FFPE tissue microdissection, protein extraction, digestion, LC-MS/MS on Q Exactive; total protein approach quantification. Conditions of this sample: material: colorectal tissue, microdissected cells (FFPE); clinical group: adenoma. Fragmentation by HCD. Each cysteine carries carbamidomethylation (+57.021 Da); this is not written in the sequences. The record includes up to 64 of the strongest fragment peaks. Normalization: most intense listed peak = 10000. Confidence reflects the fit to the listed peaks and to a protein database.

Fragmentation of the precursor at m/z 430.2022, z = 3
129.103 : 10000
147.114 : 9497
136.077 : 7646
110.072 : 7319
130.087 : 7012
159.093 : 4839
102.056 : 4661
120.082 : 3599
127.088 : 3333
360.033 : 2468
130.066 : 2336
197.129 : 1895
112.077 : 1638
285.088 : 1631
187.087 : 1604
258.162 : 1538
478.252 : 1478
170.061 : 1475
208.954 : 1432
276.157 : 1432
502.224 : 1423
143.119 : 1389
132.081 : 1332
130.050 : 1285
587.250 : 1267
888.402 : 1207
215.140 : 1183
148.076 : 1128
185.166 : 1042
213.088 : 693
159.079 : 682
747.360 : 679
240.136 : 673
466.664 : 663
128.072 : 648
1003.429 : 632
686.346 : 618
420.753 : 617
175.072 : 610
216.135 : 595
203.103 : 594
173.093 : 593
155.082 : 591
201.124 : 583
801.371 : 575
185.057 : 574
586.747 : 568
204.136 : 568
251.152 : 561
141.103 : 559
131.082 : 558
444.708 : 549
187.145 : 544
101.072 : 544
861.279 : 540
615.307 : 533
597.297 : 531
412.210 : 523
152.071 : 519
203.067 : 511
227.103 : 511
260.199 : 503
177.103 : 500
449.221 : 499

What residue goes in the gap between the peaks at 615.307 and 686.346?
The peaks are 71.039 apart, matching alanine (A) with residue mass 71.037.

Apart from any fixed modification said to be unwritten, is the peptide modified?
No reportable modification.

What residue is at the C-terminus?
K = lysine.

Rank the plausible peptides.
VWDSDAHTTEK
Posterior probability: 0.98
Next best: nothing close

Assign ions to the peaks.
imm E 102.056, imm H 110.072, y1-H2O 129.103, y2-NH3(2+) 130.066, y1-NH3 130.087, y1 147.114, imm W 159.093, a2 258.162, y2 276.157, y8(2+) 444.708, y4 478.252, y9(2+) 502.224, y10-NH3(2+) 586.747, y5-H2O 597.297, y5 615.307, y6 686.346, y7 801.371, y8 888.402, y9 1003.429

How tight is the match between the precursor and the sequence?
The calculated value is m/z 430.1983, and the resulting error is +9.0 ppm.